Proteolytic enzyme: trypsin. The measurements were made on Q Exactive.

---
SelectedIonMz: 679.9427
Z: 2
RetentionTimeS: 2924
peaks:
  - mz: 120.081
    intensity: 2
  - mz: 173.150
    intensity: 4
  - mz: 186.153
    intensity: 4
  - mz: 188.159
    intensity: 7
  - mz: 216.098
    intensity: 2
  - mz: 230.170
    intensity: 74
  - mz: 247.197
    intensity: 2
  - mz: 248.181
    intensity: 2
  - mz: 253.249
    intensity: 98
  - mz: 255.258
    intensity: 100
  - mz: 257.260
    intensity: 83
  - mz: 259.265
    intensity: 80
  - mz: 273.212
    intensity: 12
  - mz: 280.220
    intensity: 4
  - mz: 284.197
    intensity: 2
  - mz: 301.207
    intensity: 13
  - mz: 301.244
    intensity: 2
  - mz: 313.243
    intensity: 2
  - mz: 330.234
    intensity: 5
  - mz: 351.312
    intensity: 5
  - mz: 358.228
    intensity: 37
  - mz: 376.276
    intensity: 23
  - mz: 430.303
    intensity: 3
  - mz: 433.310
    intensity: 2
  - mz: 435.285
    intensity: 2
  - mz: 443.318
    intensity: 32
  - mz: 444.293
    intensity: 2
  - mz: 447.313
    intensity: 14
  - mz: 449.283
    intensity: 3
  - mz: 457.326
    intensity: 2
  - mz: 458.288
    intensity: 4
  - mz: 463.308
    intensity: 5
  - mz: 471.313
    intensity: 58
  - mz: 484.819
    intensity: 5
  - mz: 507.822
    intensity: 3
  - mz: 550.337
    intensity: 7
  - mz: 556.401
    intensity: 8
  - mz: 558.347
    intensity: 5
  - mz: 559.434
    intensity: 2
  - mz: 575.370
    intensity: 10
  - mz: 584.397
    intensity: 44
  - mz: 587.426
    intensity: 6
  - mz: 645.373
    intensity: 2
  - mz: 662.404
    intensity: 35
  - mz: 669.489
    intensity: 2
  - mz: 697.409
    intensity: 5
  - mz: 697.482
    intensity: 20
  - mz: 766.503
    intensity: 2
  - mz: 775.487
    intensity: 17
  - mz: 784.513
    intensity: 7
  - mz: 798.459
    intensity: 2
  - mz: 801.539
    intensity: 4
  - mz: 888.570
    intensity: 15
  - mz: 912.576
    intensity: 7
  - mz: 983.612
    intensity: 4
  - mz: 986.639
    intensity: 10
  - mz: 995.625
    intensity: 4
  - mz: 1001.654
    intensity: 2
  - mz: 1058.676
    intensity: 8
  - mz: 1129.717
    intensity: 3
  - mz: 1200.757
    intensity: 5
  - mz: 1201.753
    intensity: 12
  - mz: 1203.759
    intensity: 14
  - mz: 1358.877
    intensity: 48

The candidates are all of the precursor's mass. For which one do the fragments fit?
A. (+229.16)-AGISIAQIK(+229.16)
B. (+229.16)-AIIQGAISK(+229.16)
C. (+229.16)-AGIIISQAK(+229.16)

Choice C ((+229.16)-AGIIISQAK(+229.16)). Matching b and y ions: 10 for A, 5 for B and 16 for C.

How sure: almost certain
Assignments:
y1 376.276
y2 447.313
y3 575.370
y4 662.404
y5 775.487
y6 888.570
y7 1001.654
y8 1058.676
b1 301.207
b2 358.228
b3 471.313
b4 584.397
b5 697.482
b6 784.513
b7 912.576
b8 983.612
y3-NH3 558.347
y4-NH3 645.373
b6-H2O 766.503
a1 273.212
a2 330.234
a3 443.318
a4 556.401
a5 669.489
precursor 1358.877
int(GII) 284.197
cleaved tag 230.170